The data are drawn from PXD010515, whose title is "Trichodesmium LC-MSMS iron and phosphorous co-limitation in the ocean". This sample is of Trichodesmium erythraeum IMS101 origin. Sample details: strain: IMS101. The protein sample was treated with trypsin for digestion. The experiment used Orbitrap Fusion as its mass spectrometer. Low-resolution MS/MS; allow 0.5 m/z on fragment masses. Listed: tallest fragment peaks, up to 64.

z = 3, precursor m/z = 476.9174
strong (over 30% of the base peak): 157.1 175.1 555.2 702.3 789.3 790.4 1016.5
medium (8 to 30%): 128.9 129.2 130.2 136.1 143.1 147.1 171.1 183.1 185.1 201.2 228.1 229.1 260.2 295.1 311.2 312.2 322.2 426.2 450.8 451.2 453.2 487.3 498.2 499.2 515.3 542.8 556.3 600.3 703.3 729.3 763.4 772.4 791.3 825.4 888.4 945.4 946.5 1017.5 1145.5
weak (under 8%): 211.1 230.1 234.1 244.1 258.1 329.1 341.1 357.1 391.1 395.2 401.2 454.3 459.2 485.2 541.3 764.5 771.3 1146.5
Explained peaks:
175.1: y1 +R
312.2: y2 +H
498.2: y3 +W
555.2: y4 +G
702.3: y5 +F
789.3: y6 +S
888.4: y7 +V
945.4: y8 +G
1016.5: y9 +A
1145.5: y10 +E
185.1: b2 +LA
541.3: b6
295.1: y2-NH3
771.3: y6-H2O
772.4: y6-NH3
157.1: a2 or y1-H2O
556.3: y4 isotope
703.3: y5 isotope
790.4: y6 isotope
946.5: y8 isotope
1017.5: y9 isotope
1146.5: y10 isotope
Peptide call: LAVEAGVSFGWHR (prob. 99%)
Error: -0.4 ppm
Intensity explained: 54%
Protein match: Transketolase (Tery_0450, Q119B5)